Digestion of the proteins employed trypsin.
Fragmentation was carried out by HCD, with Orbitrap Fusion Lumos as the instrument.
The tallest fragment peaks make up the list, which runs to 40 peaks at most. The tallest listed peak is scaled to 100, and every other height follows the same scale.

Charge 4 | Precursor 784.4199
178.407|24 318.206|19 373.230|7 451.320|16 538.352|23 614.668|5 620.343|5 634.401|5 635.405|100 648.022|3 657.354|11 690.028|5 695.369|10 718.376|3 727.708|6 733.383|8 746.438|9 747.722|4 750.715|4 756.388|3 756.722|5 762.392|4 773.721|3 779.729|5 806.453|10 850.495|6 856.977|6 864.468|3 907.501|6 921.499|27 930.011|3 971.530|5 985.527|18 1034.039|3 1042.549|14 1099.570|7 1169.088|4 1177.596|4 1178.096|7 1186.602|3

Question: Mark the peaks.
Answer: 318.21: y3++, 373.23: y4-H2O++, 451.32: y1, 538.35: y2, 614.67: b10+++, 635.41: y3, 657.35: b11+++, 695.37: b12+++, 733.38: b13+++, 746.44: y4-NH3, 762.39: y11++, 806.45: b8++, 850.50: y5, 856.98: b9++, 921.50: b10++, 985.53: b11++, 1034.04: b12-NH3++, 1042.55: b12++, 1099.57: b13++, 1177.60: b15-H2O++, 1178.10: b15-NH3++, 1186.60: b15++

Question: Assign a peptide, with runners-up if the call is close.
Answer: (+304.21)-K(+304.21)RPFEESETEQNNSSQPSK(+304.21)
Match confidence: 0.99
Other possibilities: none in contention

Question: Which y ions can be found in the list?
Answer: y1, y2, y3, y5 and y11.

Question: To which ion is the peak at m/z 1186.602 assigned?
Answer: What appears at m/z 1186.602 is b15++, namely the first 15 residues (KRPFEESETEQNNSS), charge 2+.

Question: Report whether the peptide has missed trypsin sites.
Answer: missed=1; after K1.